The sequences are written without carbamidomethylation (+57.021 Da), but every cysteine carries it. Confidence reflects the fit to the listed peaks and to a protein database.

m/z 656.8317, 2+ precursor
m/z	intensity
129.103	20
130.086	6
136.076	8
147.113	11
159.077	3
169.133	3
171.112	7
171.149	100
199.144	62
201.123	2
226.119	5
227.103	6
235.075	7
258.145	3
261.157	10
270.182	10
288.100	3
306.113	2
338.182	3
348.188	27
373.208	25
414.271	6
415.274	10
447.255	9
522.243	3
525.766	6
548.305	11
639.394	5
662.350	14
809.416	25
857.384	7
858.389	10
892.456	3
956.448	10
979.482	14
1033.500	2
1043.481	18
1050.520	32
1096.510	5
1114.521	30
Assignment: VVASM(ox)FNTVSNK
Reliability: very high, 99%
Chemical formula: C56H93N15O19S
Theoretical neutral mass: 1311.6493 Da
Precursor error: -0.3 ppm
Explained intensity: 82%
Backbone bonds with an ion: 10 of 11
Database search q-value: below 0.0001
From protein: UDP-glucose 6-dehydrogenase (LOC101263958, A0A3Q7F9B8)
Species: Solanum lycopersicum
Observed mass: 1311.649 Da
Order not shown by the fragments: none
Ion assignments: 171.15 (a2), 199.14 (b2), 1050.52 (y10-CH4SO), 1114.52 (y10), 348.19 (y3), 809.42 (y7), 129.10 (y1-H2O), 1043.48 (y9), 979.48 (y9-CH4SO), 662.35 (y6), 548.31 (y5), 147.11 (y1), 956.45 (y8), 270.18 (b3), 261.16 (y2), 447.26 (y4), 171.11 (internal-VA), 235.08 (internal-SM(ox)), 130.09 (y1-NH3), 1096.51 (y10-H2O), 159.08 (internal-AS), 522.24 (y9^2), 258.15 (internal-VAS), 892.46 (y8-CH4SO), 288.10 (internal-ASM(ox)-H2O), 306.11 (internal-ASM(ox)), 201.12 (internal-TV)

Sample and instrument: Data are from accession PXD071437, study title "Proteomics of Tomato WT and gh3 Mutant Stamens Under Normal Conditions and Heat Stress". The sample was obtained from Solanum lycopersicum. Proteomes of tomato Micro-Tom wild type and gh3 mutant stamens are compared. Stamens from 10 mm buds were sampled under normal conditions and after 5 days of heat stress. The design tests genotype and heat effects. Digestion protease: trypsin. Data acquired on Q Exactive.